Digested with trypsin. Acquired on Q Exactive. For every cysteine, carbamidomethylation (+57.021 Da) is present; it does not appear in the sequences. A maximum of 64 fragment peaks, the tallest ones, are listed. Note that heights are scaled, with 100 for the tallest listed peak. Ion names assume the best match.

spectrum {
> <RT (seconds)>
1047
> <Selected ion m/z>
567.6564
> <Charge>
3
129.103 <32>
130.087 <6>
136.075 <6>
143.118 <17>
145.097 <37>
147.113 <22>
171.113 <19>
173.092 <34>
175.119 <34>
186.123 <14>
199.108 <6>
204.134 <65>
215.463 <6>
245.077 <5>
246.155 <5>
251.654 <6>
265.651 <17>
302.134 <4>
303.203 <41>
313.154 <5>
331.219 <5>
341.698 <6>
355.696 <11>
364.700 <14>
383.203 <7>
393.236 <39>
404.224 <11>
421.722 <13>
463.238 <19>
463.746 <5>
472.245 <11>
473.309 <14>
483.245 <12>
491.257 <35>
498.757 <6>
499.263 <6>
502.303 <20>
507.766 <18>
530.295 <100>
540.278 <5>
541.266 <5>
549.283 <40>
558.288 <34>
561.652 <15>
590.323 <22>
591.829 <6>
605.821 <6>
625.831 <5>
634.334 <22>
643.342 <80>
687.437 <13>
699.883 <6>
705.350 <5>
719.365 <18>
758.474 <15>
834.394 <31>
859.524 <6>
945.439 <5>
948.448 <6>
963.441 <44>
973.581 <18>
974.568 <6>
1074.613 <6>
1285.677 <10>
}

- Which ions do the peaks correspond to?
  147.113 (y1 +K) | 204.134 (y2 +G) | 303.203 (y3 +V) | 473.309 (y5 +GI) | 687.437 (y7 +TI) | 758.474 (y8 +A) | 859.524 (y9 +T) | 1074.613 (y11 +TN) | 393.236 (b3 +RVH) | 530.295 (b4 +H) | 265.651 (b4²⁺) | 364.700 (b6²⁺ +PT) | 421.722 (b7²⁺ +N) | 472.245 (b8²⁺ +T) | 507.766 (b9²⁺ +A) | 558.288 (b10²⁺ +T) | 1285.677 (b12 +IG) | 643.342 (b12²⁺) | 699.883 (b13²⁺ +I) | 129.103 (y1-H2O) | 130.087 (y1-NH3) | 186.123 (y2-H2O) | 355.696 (b6-H2O²⁺) | 463.238 (b8-H2O²⁺) | 498.757 (b9-H2O²⁺) | 549.283 (b10-H2O²⁺) | 605.821 (b11-H2O²⁺) | 634.334 (b12-H2O²⁺) | 502.303 (a4) | 561.652 (precursor-H2O³⁺) | 143.118 (IG-CO internal) | 145.097 (TA-CO internal) | 171.113 (IG internal) | 173.092 (TA internal) | 199.108 (PT internal) | 499.263 (b9-H2O²⁺ iso1)

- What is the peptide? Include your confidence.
  RVHHPTNTATIGIVGK (99%)

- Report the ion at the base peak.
  The identity of the m/z 530.295 peak is b4: the first 4 residues (RVHH), charge 1+.

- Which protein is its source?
  CTP synthase (pyrG, Q0RFC7), residues 287 to 302.

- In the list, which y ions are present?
  y1, y2, y3, y5, y7, y8, y9 and y11.

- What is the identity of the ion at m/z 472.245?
  m/z 472.245 corresponds to b8²⁺, i.e. the first 8 residues (RVHHPTNT), charge 2+.